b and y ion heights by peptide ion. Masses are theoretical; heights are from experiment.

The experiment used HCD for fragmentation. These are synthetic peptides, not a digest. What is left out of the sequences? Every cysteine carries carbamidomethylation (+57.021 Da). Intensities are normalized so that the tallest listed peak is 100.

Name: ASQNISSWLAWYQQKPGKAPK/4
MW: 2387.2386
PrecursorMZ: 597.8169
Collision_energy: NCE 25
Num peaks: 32
147.113 2 y1
159.076 6 b2
244.166 4 y2
287.135 2 b3
315.203 1 y3
382.221 2 y10^3
401.178 3 b4
444.247 6 y11^3
467.926 9 y12^3
491.296 4 y9^2
505.621 8 y13^3
514.262 12 b5
567.647 4 y14^3
572.827 24 y10^2
597.372 17 y6
601.294 3 b6
625.669 8 y16^3
663.363 3 y17^3
665.867 46 y11^2
688.326 6 b7
701.378 100 y18^3
701.385 100 y12^2
744.064 5 y19^3
757.928 34 y13^2
773.074 2 y20^3
850.967 5 y14^2
874.405 11 b8
894.483 8 y15^2
937.999 9 y16^2
987.489 2 b9
994.541 2 y17^2
1058.526 2 b10

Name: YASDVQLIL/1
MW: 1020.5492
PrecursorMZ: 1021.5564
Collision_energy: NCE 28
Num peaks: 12
132.102 1 y1
235.108 9 b2
245.186 5 y2
322.140 6 b3
358.270 1 y3
437.167 36 b4
486.329 12 y4
536.235 42 b5
585.397 1 y5
664.294 57 b6
777.378 100 b7
890.462 28 b8

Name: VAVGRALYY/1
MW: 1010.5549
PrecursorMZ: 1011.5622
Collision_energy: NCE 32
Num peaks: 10
171.113 30 b2
270.181 12 b3
345.145 18 y2
483.304 100 b5
554.341 34 b6
667.425 35 b7
742.388 22 y6
830.488 87 b8
841.457 7 y7
912.494 7 y8

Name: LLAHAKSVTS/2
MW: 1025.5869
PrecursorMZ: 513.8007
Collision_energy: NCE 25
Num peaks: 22
106.050 5 y1
207.098 40 y2
227.175 35 b2
298.213 10 b3
306.166 1 y3
365.198 36 y7^2
393.198 1 y4
400.717 100 y8^2
410.756 11 b8^2
435.271 13 b4
457.259 32 y9^2
461.279 71 b9^2
506.309 11 b5
521.293 10 y5
592.330 23 y6
634.404 6 b6
721.436 4 b7
729.389 22 y7
800.426 34 y8
820.504 19 b8
913.510 2 y9
921.552 4 b9

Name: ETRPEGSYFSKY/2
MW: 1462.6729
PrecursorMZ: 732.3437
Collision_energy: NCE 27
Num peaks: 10
182.081 11 y1
310.176 36 y2
387.199 15 b3
397.208 23 y3
641.807 27 b11^2
667.822 17 y11^2
920.411 52 b8
1067.479 94 b9
1077.489 15 y9
1154.511 100 b10